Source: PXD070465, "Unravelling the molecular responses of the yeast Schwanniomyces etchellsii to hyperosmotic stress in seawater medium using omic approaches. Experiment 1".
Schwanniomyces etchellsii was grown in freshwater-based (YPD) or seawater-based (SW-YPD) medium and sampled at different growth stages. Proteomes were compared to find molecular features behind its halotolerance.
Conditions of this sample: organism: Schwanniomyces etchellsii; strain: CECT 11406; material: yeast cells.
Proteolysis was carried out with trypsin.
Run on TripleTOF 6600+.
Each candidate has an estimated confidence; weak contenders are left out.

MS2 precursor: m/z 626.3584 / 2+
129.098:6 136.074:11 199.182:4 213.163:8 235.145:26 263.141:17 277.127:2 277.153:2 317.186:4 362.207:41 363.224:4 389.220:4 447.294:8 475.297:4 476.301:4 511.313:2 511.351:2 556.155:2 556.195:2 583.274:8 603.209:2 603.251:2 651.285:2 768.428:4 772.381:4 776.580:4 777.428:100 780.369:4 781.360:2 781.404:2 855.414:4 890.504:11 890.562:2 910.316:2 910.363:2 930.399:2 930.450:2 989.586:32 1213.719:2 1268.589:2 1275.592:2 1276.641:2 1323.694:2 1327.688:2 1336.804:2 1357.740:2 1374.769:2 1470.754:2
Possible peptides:
  YVVIPSTGIFR [strong]
Formula: C60H94N14O15
Error: -0.0 ppm
Explained intensity: 72%
Precursor neutral mass: 1250.702 Da
Residues whose order the peaks leave open: Y1-V2, P5-R11
Labelled peaks:
129.098 6 ?
136.074 11 Imm-Y
199.182 4 ?
213.163 8 int. VI
235.145 26 a2
263.141 17 b2
277.127 2 ?
277.153 2 ?
317.186 4 ?
362.207 41 b3
363.224 4 ?
389.220 4 y7++
447.294 8 ?
475.297 4 b4
476.301 4 ?
511.313 2 ?
511.351 2 ?
556.155 2 ?
556.195 2 ?
583.274 8 ?
603.209 2 ?
603.251 2 ?
651.285 2 ?
768.428 4 ?
772.381 4 ?
776.580 4 ?
777.428 100 y7
780.369 4 ?
781.360 2 ?
781.404 2 ?
855.414 4 ?
890.504 11 y8
890.562 2 ?
910.316 2 ?
910.363 2 ?
930.399 2 ?
930.450 2 ?
989.586 32 y9
1213.719 2 ?
1268.589 2 ?
1275.592 2 ?
1276.641 2 ?
1323.694 2 ?
1327.688 2 ?
1336.804 2 ?
1357.740 2 ?
1374.769 2 ?
1470.754 2 ?